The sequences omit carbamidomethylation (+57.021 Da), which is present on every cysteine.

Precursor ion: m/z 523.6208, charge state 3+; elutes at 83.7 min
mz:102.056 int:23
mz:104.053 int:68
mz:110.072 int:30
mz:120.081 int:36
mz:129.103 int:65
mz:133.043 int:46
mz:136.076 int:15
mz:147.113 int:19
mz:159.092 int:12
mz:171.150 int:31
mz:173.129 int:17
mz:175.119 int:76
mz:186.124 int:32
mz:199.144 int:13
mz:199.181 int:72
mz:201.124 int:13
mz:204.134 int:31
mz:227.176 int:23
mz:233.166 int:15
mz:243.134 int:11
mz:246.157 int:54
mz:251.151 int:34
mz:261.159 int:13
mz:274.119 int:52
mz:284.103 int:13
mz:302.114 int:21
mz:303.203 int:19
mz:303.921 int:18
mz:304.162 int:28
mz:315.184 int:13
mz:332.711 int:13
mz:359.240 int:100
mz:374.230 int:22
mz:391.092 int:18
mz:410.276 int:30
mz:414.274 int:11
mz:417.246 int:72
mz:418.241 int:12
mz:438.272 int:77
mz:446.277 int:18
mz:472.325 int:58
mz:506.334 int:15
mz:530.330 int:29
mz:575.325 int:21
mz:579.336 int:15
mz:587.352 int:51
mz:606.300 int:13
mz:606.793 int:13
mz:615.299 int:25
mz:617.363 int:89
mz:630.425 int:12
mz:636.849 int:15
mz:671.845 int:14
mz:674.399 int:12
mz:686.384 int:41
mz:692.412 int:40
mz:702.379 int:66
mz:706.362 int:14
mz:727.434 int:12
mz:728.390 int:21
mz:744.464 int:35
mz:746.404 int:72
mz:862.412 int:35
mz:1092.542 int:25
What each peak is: 102.056 is imm. E, 104.053 is imm. M, 110.072 is imm. H, 175.119 is y1, 199.181 is a2, 227.176 is b2, 304.162 is y2, 417.246 is y3, 530.330 is y4, 606.300 is y10-H2O(2+), 606.793 is y10-NH3(2+), 615.299 is y10(2+), 617.363 is y5, 671.845 is y11(2+), 674.399 is b6-H2O, 692.412 is b6, 728.390 is y12(2+), 746.404 is y6, 1092.542 is y9
ID: IILHNTMESLLER - 0.99
PTMs: none; Error: +0.9 ppm; Intensity explained: 37%; Neutral mass: 1567.841 Da
Apparently also in the isolation window: GKFLEMCDDLLAR [z=3] - 186.124 is b2, 246.157 is y2, 359.240 is y3, 446.277 is b4, 472.325 is y4, 587.352 is y5, 702.379 is y6, 706.362 is b6, 862.412 is y7

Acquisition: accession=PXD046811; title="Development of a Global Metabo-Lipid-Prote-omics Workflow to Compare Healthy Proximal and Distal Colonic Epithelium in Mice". organism=Mus musculus. Experimental condition: genotype: wild type; health: healthy. The protease here was trypsin. Fragmentation was carried out by HCD, with Q Exactive HF-X as the instrument.